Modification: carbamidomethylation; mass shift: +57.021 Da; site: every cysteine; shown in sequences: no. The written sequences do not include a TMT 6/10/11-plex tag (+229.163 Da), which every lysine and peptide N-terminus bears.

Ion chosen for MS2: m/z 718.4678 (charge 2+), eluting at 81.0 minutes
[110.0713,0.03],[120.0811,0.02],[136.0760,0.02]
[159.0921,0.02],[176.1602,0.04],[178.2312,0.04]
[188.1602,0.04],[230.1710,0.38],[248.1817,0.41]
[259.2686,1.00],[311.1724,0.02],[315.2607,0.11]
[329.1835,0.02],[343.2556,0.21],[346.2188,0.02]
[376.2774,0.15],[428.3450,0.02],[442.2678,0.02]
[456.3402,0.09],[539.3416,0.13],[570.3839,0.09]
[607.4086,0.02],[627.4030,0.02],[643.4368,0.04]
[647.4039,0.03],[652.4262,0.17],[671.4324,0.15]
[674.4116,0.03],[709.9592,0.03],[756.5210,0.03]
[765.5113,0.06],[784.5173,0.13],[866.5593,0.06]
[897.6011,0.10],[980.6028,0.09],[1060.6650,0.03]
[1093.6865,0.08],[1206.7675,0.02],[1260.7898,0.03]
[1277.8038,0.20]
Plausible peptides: {"LINTILYK": "almost certain"}
Modifications: only the fixed ones
Calculated monoisotopic mass: 1434.9216 Da
Precursor error: -0.4 ppm
Share of listed intensity explained: 53%
Cleavages seen: 7 of 7
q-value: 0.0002
From protein: Uncharacterized protein YbfF (ybfF, O31446)
Organism: Bacillus subtilis
Neutral mass: 1434.921 Da
Assigned peaks: y1 +K = 376.2774, y2 +Y = 539.3416, y3 +L = 652.4262, y4 +I = 765.5113, y5 +T = 866.5593, y6 +N = 980.6028, y7 +I = 1093.6865, b1 +L = 343.2556, b2 +I = 456.3402, b3 +N = 570.3839, b4 +T = 671.4324, b5 +I = 784.5173, b6 +L = 897.6011, b7 +Y = 1060.6650, a1 = 315.2607, a2 = 428.3450, a4 = 643.4368, a5 = 756.5210, p-NH3++ = 709.9592, int INT-H2O = 311.1724, int INT = 329.1835, int INTI = 442.2678, Imm-Y = 136.0760, intact tag = 230.1710

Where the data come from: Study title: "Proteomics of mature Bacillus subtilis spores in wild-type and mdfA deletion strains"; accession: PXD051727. Taxon: Bacillus subtilis PY79. The sample: strain: PY79; material: mature spores; extract: high pH reversed-phase peptide fraction; fraction: 8. Proteins were cut into peptides with trypsin. The instrument was Orbitrap Fusion.